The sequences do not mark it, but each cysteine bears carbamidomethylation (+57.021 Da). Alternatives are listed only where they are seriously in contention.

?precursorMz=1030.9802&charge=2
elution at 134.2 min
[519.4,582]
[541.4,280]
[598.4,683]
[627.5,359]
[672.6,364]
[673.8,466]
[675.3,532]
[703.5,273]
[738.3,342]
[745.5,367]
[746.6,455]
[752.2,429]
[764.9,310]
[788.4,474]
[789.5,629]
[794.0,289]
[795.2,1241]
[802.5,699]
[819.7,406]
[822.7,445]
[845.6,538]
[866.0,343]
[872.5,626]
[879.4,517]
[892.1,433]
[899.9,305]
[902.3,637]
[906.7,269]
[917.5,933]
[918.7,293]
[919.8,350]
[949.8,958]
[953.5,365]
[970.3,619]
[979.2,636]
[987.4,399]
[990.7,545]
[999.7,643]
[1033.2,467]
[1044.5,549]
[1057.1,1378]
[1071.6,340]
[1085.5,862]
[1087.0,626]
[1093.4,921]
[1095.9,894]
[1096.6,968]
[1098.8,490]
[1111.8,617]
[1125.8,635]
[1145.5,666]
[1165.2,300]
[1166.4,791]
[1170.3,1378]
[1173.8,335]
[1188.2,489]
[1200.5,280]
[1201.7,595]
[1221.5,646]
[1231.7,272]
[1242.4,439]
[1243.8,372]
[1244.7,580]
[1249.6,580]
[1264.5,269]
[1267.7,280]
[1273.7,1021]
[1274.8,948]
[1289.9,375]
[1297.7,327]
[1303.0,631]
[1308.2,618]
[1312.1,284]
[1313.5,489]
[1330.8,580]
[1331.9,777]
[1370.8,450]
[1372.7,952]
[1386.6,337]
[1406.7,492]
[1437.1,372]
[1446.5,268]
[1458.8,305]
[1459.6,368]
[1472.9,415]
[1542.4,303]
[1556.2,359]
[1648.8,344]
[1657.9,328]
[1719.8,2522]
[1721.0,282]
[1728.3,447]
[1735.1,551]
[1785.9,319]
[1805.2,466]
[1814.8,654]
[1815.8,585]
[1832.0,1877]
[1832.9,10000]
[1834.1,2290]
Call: DIVSEMIENGELQEMLPN (0.90)
Molecular formula: C86H141N21O33S2; Calculated monoisotopic mass: 2059.9442 Da; Precursor error: +0.8 ppm; Share of listed intensity explained: 26%; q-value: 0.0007; Protein's organism: Schizosaccharomyces pombe; Observed mass: 2059.946 Da
Fragment assignments: 675.3 is b6; 788.4 is b7; 917.5 is b8; 918.7 is b8 M+1; 1071.6 is b10-NH3; 1200.5 is b11-NH3; 1273.7 is y11; 1274.8 is y11 M+1; 1330.8 is b12; 1458.8 is b13; 1832.0 is b16; 1832.9 is y16

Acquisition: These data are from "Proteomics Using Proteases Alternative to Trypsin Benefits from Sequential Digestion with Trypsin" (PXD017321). The sample is from Schizosaccharomyces pombe OY26. Fragmentation by CID; spectra measured on LTQ Orbitrap Elite. Expect fragment mass errors of up to 0.5 m/z.